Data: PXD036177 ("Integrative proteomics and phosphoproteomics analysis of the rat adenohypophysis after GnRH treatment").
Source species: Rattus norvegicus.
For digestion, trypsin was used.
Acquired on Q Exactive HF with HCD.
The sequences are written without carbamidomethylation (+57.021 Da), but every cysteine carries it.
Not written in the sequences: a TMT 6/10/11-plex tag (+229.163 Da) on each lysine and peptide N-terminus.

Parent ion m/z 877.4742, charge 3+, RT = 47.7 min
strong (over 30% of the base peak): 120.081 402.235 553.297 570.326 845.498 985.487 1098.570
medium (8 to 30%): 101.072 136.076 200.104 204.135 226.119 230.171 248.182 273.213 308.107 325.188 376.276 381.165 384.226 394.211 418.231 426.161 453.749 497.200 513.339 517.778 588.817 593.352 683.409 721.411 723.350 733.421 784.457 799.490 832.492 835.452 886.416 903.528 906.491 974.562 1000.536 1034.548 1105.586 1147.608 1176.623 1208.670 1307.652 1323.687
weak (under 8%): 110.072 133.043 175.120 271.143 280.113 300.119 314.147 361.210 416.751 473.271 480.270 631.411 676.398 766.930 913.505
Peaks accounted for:
376.276  y1+
513.339  y2+
676.398  y3+
733.421  y4+
832.492  y5+
416.751  y5++
903.528  y6+
974.562  y7+
1208.670  y9+
766.930  y12++
723.350  b4+
886.416  b5+
985.487  b6+
1098.570  b7+
1323.687  b9+
325.188  int. PQV
101.072  imm Q
110.072  imm H
120.081  imm F
136.076  imm Y
230.171  intact tag
Peptide candidates:
- SQYDYVLPQVSFAAVGYHK [99%]
PTMs: only the fixed ones; Chemical formula: C118[13C]8H186N26[15N]2O33; Precursor error: +2.3 ppm; Intensity explained: 31%; Source protein: Nodal modulator 1 (Nomo1, D3ZSA9); Location: 1113-1131; Species: Rattus norvegicus; Precursor neutral mass: 2629.401 Da; Stretches of unproven order: S1-D4, P8-Q9, S11-F12